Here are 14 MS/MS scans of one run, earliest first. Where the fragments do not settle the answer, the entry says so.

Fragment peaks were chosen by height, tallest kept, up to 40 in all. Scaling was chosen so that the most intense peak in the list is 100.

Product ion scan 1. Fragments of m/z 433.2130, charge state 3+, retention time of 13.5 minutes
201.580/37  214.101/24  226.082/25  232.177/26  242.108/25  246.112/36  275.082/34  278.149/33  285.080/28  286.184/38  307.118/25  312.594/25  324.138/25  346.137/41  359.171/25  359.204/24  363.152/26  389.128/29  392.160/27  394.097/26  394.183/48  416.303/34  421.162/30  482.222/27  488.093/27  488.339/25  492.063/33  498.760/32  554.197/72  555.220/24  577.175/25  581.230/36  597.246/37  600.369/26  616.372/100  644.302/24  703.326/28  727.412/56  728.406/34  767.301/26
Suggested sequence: DWHDQEAIKR
Match confidence: high, 90%
Modifications: none
Error: -3.0 ppm
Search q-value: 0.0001
Observed mass: 1296.617 Da
Interpreted peaks: y2-NH3 = 286.184, y3 = 416.303, b3-H2O = 421.162, y8²⁺ = 498.760, b4 = 554.197, y5 = 616.372, y6-NH3 = 727.412

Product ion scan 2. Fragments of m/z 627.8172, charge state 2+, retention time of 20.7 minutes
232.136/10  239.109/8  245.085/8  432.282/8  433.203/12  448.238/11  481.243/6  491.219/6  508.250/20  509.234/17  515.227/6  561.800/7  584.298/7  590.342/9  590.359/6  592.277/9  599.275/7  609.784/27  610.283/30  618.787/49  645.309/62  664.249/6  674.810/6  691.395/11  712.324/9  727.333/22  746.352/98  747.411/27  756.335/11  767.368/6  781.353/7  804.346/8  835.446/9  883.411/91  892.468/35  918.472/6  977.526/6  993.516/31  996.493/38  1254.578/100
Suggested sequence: FNTGSGTGTVVSK
Match confidence: high, 90%
Modifications: none
Error: -4.2 ppm
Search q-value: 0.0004
Observed mass: 1253.620 Da
Interpreted peaks: y4 = 432.282, y6 = 590.342, y7 = 691.395, y9 = 835.446, y10 = 892.468, y11 = 993.516

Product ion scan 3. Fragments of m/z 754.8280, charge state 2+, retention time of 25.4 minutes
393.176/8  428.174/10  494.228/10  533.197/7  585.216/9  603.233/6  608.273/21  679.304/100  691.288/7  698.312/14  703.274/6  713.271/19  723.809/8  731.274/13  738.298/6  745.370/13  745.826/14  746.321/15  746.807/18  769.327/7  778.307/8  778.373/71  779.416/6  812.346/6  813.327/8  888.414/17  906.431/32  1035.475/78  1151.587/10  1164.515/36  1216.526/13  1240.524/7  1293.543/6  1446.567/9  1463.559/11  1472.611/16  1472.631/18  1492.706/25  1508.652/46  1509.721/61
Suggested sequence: GGTEEEQVANTMDK
Match confidence: very high, 99%
Modifications: none
Error: -3.1 ppm
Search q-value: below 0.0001
Observed mass: 1507.641 Da
Interpreted peaks: y3 = 393.176, y4 = 494.228, b6-H2O = 585.216, b6 = 603.233, y5 = 608.273, y6 = 679.304, b7-H2O = 713.271, b7 = 731.274, precursor-H2O²⁺ = 745.826, precursor-NH3²⁺ = 746.321, y7 = 778.373, b8-H2O = 812.346, b8-NH3 = 813.327, y8-H2O = 888.414, y8 = 906.431, y9 = 1035.475, y10 = 1164.515, y11 = 1293.543, precursor = 1508.652

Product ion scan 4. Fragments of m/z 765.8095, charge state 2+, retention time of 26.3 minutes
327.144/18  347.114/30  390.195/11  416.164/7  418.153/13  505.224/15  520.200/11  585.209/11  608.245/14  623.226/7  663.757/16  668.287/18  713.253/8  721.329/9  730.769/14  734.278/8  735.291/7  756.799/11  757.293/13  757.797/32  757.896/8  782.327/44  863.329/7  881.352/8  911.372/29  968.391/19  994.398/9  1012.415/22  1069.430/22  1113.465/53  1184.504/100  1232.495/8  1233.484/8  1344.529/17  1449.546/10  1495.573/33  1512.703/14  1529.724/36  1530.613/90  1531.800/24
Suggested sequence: WC[+57.0215]ATTENYDQDK
Match confidence: very high, 99%
Modifications: carbamidomethylation on C2
Error: -3.2 ppm
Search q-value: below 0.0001
Observed mass: 1529.604 Da
Interpreted peaks: b2 = 347.114, y3 = 390.195, b3 = 418.153, y4 = 505.224, y11-H2O²⁺ = 663.757, y5 = 668.287, precursor-H2O²⁺ = 756.799, precursor-NH3²⁺ = 757.293, y6 = 782.327, b7 = 863.329, y7 = 911.372, y8-H2O = 994.398, y8 = 1012.415, y9 = 1113.465, y10 = 1184.504, y11 = 1344.529, precursor = 1530.613

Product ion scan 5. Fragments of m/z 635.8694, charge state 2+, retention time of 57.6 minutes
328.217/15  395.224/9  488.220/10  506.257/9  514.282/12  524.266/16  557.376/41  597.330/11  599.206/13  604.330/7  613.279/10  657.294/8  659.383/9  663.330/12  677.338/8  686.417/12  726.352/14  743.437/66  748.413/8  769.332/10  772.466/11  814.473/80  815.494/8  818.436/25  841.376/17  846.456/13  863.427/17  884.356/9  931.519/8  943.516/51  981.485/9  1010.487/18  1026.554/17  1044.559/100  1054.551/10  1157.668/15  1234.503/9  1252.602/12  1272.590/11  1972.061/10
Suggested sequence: ILTEAGEGLVIR
Match confidence: very high, 99%
Modifications: none
Error: -3.9 ppm
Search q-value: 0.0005
Observed mass: 1269.724 Da
Interpreted peaks: b3 = 328.217, y10-NH3²⁺ = 514.282, y5 = 557.376, y6 = 686.417, y7 = 743.437, y8 = 814.473, y9 = 943.516, y10-H2O = 1026.554, y10 = 1044.559, y11 = 1157.668

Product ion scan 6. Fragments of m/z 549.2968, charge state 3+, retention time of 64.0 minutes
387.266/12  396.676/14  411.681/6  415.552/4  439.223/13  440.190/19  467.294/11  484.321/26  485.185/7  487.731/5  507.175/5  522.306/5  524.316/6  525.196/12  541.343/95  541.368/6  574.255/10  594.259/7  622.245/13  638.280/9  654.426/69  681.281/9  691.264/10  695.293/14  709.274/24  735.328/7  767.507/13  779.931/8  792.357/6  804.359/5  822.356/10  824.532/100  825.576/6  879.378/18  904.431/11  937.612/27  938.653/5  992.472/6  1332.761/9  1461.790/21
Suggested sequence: SPEEEHLGILGPVLR
Match confidence: very high, 99%
Modifications: none
Error: -9.1 ppm
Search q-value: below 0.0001
Observed mass: 1644.869 Da
Interpreted peaks: y3 = 387.266, b7²⁺ = 411.681, b8²⁺ = 440.190, y4-NH3 = 467.294, y4 = 484.321, PEEE internal = 485.185, b9-H2O²⁺ = 487.731, y5-NH3 = 524.316, y5 = 541.343, PEEEH internal = 622.245, y6 = 654.426, a6 = 681.281, b6-H2O = 691.264, b6 = 709.274, PEEEHL internal = 735.328, y7 = 767.507, y14²⁺ = 779.931, b7 = 822.356, y8 = 824.532, b8 = 879.378, y9 = 937.612, b9 = 992.472, y12 = 1332.761, y13 = 1461.790

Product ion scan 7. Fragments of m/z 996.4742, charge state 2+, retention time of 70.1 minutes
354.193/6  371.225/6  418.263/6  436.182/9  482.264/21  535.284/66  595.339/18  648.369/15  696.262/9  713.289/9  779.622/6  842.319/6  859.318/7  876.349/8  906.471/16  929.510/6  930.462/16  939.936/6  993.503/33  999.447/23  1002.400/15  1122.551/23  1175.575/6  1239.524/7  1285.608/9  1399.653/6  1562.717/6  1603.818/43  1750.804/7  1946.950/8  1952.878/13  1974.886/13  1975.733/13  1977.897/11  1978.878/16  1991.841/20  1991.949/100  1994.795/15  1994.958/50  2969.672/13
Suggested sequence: IC[+57.0215]DPQC[+57.0215]EVTQILPQYK
Match confidence: high, 90%
Modifications: carbamidomethylation on C2 and carbamidomethylation on C6
Error: -7.7 ppm
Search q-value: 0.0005
Observed mass: 1990.934 Da
Interpreted peaks: y4 = 535.284, y5 = 648.369, y15²⁺ = 939.936, b8 = 1002.400, y13 = 1603.818, precursor = 1991.949

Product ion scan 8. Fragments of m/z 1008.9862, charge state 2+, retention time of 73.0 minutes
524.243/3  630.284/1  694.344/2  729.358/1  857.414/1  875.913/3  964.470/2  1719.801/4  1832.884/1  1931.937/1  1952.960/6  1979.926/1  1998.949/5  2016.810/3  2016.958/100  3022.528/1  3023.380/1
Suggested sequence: SPLQM[+15.9949]GVSSSGLYGLSFDR
Match confidence: high, 90%
Modifications: oxidation on M5
Error: -2.2 ppm
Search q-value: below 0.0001
Observed mass: 2015.958 Da
Interpreted peaks: y4 = 524.243, b6 = 630.284, y6 = 694.344, b7 = 729.358, y7 = 857.414, y16 = 1719.801, y17 = 1832.884, precursor = 2016.958

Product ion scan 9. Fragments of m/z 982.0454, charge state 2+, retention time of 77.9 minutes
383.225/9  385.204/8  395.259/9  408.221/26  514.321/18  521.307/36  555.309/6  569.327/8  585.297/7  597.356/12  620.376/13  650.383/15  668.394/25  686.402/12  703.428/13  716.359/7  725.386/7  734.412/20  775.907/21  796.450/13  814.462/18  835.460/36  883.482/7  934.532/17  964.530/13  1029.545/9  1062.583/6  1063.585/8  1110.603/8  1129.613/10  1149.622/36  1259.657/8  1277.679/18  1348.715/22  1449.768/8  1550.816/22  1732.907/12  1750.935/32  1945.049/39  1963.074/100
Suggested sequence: LVSITTAQSQVTNVINFK
Match confidence: very high, 99%
Modifications: none
Error: -1.2 ppm
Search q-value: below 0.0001
Observed mass: 1962.076 Da
Interpreted peaks: b4-H2O = 395.259, y3 = 408.221, b5 = 514.321, y4 = 521.307, b6-H2O = 597.356, y5 = 620.376, b7-H2O = 668.394, b7 = 686.402, y13²⁺ = 725.386, y6 = 734.412, y14²⁺ = 775.907, b8-H2O = 796.450, b8 = 814.462, y7 = 835.460, b9-H2O = 883.482, y8 = 934.532, b10 = 1029.545, y9 = 1062.583, y9+i = 1063.585, b11-H2O = 1110.603, y10 = 1149.622, y11-H2O = 1259.657, y11 = 1277.679, y12 = 1348.715, y13 = 1449.768, y14 = 1550.816, y16-H2O = 1732.907, y16 = 1750.935, precursor = 1963.074

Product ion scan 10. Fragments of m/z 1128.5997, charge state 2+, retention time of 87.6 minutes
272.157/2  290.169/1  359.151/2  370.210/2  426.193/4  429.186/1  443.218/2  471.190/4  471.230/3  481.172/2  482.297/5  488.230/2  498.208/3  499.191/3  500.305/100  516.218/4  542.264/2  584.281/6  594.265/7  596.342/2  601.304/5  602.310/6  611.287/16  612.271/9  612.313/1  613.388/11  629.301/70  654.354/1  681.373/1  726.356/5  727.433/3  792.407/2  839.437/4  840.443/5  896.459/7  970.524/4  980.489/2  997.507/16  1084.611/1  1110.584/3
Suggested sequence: SAGWNIPIGTLVSMNLIQWR
Match confidence: high, 90%
Modifications: none
Error: -1.6 ppm
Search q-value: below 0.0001
Observed mass: 2255.185 Da
Interpreted peaks: IGT internal = 272.157, AGWN internal = 429.186, GWNI internal = 471.230, PIGTL internal = 482.297, b5-H2O = 498.208, b5-NH3 = 499.191, b5 = 516.218, a6 = 601.304, b6-H2O = 611.287, b6-NH3 = 612.271, b6 = 629.301, b7 = 726.356, b8 = 839.437, b9 = 896.459, b10-NH3 = 980.489, b10 = 997.507, b11 = 1110.584

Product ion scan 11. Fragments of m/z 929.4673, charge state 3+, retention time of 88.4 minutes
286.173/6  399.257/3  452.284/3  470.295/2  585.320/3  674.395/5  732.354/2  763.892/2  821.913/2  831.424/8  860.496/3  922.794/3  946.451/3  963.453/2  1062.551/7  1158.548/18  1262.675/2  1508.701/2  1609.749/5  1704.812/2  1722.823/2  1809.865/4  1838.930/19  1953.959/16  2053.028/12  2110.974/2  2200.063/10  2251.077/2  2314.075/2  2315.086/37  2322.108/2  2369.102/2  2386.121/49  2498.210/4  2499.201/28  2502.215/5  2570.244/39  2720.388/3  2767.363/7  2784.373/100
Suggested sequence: SISIAYFSPGTGNRVMTTC[+57.0215]LDNIIR
Match confidence: low, 45%
Observed mass: 2785.380 Da
Interpreted peaks: y20 = 2315.086, b22-NH3 = 2369.102, b22 = 2386.121, b23 = 2499.201
Likely also present: TLALADM[+15.9949]VDPVDHQSLSDSVSWLIR (3+, m/z 928.80): b4 = 399.257, b5 = 470.295, b6 = 585.320, y5 = 674.395, b8 = 831.424, y7 = 860.496, b9 = 946.451, y9 = 1062.551, y11 = 1262.675, b15 = 1609.749, b17 = 1809.865, y16 = 1838.930, y17 = 1953.959, y18 = 2053.028, y19 = 2200.063, y23 = 2570.244

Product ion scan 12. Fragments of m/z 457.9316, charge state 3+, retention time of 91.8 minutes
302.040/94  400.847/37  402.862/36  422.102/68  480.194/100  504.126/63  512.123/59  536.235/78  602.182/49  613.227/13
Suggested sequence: SLLAPLKLEEMK
Match confidence: low, 60%
Observed mass: 1370.773 Da
Interpreted peaks: y4 = 536.235

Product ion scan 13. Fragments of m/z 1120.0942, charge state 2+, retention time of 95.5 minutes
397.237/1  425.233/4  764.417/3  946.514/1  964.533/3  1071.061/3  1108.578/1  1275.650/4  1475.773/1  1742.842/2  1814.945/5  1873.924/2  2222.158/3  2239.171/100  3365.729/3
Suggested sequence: VPDIPEISLPETLFLNNEAK
Match confidence: low, 60%
Observed mass: 2238.174 Da
Interpreted peaks: b4 = 425.233, b7 = 764.417, b9-H2O = 946.514, b9 = 964.533, y11 = 1275.650, y13 = 1475.773, y16 = 1814.945, precursor = 2239.171

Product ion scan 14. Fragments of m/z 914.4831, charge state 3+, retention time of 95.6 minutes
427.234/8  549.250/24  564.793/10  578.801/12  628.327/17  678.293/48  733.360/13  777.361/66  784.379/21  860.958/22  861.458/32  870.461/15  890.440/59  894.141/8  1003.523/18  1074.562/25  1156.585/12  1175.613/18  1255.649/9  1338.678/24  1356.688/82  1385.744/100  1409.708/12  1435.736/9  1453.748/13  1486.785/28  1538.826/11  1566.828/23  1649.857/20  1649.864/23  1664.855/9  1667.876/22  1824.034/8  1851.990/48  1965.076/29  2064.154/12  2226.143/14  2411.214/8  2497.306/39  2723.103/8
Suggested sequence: IMSLAVEHQFVTPLTALLVESEDAK
Match confidence: very high, 99%
Modifications: none
Error: -3.0 ppm
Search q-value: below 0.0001
Observed mass: 2740.427 Da
Interpreted peaks: b4-H2O = 427.234, y5 = 549.250, b10²⁺ = 578.801, b11²⁺ = 628.327, y6 = 678.293, y7 = 777.361, b16-H2O²⁺ = 860.958, b16-NH3²⁺ = 861.458, y8 = 890.440, y9 = 1003.523, y10 = 1074.562, b10 = 1156.585, y11 = 1175.613, b11 = 1255.649, b12-H2O = 1338.678, b12 = 1356.688, y13 = 1385.744, b13-H2O = 1435.736, b13 = 1453.748, y14 = 1486.785, a14 = 1538.826, b14 = 1566.828, b15-H2O = 1649.864, b15 = 1667.876, b17 = 1851.990, b18 = 1965.076, b19 = 2064.154, y20 = 2226.143, y23 = 2497.306

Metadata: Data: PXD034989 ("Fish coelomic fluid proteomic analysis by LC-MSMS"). Whole fluids stacked on NuPAGE gel and in-gel trypsin digested; HPLC fractions digested in solution. nanoLC on Aurora C18 column with 120 min (fluids) or 40 min (fractions) gradient, timsTOF Pro PASEF DDA. The proteins were cleaved with trypsin. The mass spectrometer used for acquisition was timsTOF Pro.